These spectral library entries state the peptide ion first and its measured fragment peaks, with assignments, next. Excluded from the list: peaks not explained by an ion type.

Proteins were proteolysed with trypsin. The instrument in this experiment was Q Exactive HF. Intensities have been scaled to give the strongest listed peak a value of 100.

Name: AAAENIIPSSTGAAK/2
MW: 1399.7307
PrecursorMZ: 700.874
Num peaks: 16
129.102 77 y(1)-18
130.087 17 y(1)-17
143.082 23 b(2)
147.113 16 y(1)
214.118 17 b(3)
315.129 21 internal AEN
346.208 7 y(4)
357.178 9 internal ENI
428.215 13 internal AENI
440.178 15 b(5)-17
501.230 9 internal PSSTGA
534.292 10 y(6)
553.258 8 b(6)-17
570.282 15 b(6)
718.373 100 y(8)
831.462 39 y(9)
Chance of being right: 99%

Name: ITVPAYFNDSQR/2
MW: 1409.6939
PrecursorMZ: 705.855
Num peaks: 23
120.081 81 F immonium
136.076 64 Y immonium
141.102 50 internal PA-28
158.093 11 y(1)-17
169.097 50 internal PA
173.128 13 internal TV-28
175.119 45 y(1)
187.144 22 a(2)
197.128 100 b(2)-18
201.123 36 internal TV
203.064 11 internal DS
215.139 28 b(2)
216.099 11 internal SQ
296.195 21 b(3)-18
332.160 19 internal PAY
390.209 50 y(3)
549.249 9 y(9)^2
602.251 9 y(5)-17
619.279 23 y(5)
766.347 41 y(6)
929.410 52 y(7)
1000.450 43 y(8)
1097.506 80 y(9)
Chance of being right: 99%

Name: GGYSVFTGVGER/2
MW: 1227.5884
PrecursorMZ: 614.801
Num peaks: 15
120.081 31 F immonium
136.075 100 Y immonium
175.118 23 y(1)
233.091 8 internal YS-18
249.121 5 internal FT
251.103 6 internal YS
304.163 6 y(2)
347.134 12 b(4)-18
361.180 6 y(3)
365.144 6 b(4)
517.268 14 y(5)
618.314 17 y(6)
765.387 48 y(7)
864.454 9 y(8)
951.482 16 y(9)
Chance of being right: 99%

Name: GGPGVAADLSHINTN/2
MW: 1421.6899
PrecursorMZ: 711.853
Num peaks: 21
133.061 13 y(1)
212.103 29 b(3)
216.098 15 y(2)-18
217.081 12 y(2)-17
234.108 17 y(2)
241.129 25 a(4)
269.124 100 b(4)
330.140 9 y(3)-18
340.199 80 a(5)
368.192 34 b(5)
421.219 8 b(6)-18
439.230 8 b(6)
581.271 12 y(5)-17
598.295 24 y(5)
668.305 10 y(6)-17
685.319 13 y(6)
781.386 9 y(7)-17
913.434 10 y(8)
984.461 20 y(9)
1038.479 15 y(10)-17
1055.515 23 y(10)
Chance of being right: 90%
Not ruled out: GGPGVAADISHINTN (10%)

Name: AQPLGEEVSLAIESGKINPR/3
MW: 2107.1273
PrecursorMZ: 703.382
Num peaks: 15
183.077 79 b(2)-17
200.102 100 b(2)
268.166 41 internal PLG
272.170 28 y(2)
316.114 38 internal GEE
386.215 35 y(3)
397.209 46 internal PLGE
625.320 26 internal PLGEEV
684.413 52 y(6)
771.445 68 y(7)
900.486 96 y(8)
1013.561 79 y(9)
1084.607 64 y(10)
1197.687 35 y(11)
1284.730 75 y(12)
Chance of being right: 99%